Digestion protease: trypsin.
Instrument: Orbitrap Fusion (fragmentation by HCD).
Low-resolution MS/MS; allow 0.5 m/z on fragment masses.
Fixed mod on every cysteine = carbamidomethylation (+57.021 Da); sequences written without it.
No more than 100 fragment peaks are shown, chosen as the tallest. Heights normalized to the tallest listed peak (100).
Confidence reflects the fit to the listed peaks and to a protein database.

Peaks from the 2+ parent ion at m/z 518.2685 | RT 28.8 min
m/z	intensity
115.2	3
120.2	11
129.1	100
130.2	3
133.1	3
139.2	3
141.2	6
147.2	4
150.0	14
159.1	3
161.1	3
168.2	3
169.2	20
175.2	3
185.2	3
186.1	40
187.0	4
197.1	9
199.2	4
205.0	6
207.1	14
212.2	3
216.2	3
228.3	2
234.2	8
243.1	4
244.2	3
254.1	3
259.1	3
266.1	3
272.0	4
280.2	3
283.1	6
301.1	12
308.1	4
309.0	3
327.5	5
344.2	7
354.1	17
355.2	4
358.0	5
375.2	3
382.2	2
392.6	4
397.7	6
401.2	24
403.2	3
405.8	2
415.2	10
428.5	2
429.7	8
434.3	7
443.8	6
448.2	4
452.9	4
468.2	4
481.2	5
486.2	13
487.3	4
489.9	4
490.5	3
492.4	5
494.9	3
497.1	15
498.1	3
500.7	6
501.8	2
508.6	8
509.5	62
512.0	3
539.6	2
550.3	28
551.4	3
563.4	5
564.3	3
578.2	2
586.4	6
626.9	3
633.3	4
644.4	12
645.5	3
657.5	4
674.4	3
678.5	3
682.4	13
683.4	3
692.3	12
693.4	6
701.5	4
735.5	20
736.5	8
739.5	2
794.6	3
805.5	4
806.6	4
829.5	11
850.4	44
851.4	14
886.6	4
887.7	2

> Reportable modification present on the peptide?
Negative.

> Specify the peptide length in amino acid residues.
The peptide has 10 residues.

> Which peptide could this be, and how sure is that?
GKDGKPVFGM - 99%

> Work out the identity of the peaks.
150.0 (y(1)); 207.1 (y(2)); 354.1 (y(3)); 550.3 (y(5)); 678.5 (y(6)); 735.5 (y(7)); 850.4 (y(8)); 186.1 (b(2)); 301.1 (b(3)); 486.2 (b(5)); 682.4 (b(7)); 829.5 (b(8)); 886.6 (b(9)); 168.2 (b(2)-H2O); 169.2 (b(2)-NH3); 509.5 (prec-H2O++); 120.2 (immonium F); 355.2 (y(3) 13C); 487.3 (b(5) 13C); 551.4 (y(5) 13C); 683.4 (b(7) 13C); 736.5 (y(7) 13C); 851.4 (y(8) 13C); 887.7 (b(9) 13C)

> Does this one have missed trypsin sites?
It contains 1, located after K2.

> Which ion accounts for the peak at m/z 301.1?
The identity of the m/z 301.1 peak is b(3): the first 3 residues (GKD), charge 1+.

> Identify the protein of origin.
Phosphate-binding protein PstS (pstS, A0A2N9AIF1), residues 339 to 348 (not unique: other genes encoding it, 1).